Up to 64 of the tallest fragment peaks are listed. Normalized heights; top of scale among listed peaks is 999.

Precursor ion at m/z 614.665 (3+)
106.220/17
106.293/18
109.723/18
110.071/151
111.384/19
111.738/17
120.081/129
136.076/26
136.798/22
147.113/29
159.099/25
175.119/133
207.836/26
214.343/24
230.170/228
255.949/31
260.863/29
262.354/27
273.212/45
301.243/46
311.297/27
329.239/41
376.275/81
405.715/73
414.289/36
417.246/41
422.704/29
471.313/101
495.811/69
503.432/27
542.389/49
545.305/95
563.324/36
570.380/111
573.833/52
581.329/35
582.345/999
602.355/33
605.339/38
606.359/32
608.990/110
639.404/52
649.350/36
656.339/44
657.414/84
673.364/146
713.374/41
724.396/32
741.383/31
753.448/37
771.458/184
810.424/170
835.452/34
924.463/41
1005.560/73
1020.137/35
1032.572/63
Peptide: [TMT6plex]-AIGVSNFNHQQLER
Chance of being right: 99%
Theoretical neutral mass: 1840.9747 Da
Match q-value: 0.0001
Observed mass: 1840.973 Da
Stretches of unproven order: A1-I2, L12-E13
Interpreted peaks:
y1+ 175.119
y3+ 417.246
y4+ 545.305
y5+ 673.364
y6+ 810.424
y6++ 405.715
y7+ 924.463
b2+ 414.289
b3+ 471.313
b4+ 570.380
b5+ 657.414
b6+ 771.458
b8+ 1032.572
b10++ 649.350
b11++ 713.374
y5-NH3+ 656.339
b5-H2O+ 639.404
b6-H2O+ 753.448
a1+ 273.212
a4+ 542.389
parent-NH3+++ 608.990
H immonium 110.071
F immonium 120.081
whole tag 230.170

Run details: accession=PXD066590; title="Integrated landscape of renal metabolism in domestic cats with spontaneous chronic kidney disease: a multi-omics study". organism=Felis catus. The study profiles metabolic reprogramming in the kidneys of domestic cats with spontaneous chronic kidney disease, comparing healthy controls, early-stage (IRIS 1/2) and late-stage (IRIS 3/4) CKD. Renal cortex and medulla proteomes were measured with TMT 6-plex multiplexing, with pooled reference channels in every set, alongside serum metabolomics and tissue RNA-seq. Recorded for this sample: material: kidney medulla. Protease for the digest: trypsin. The mass spectrometer used for acquisition was Orbitrap Fusion Lumos.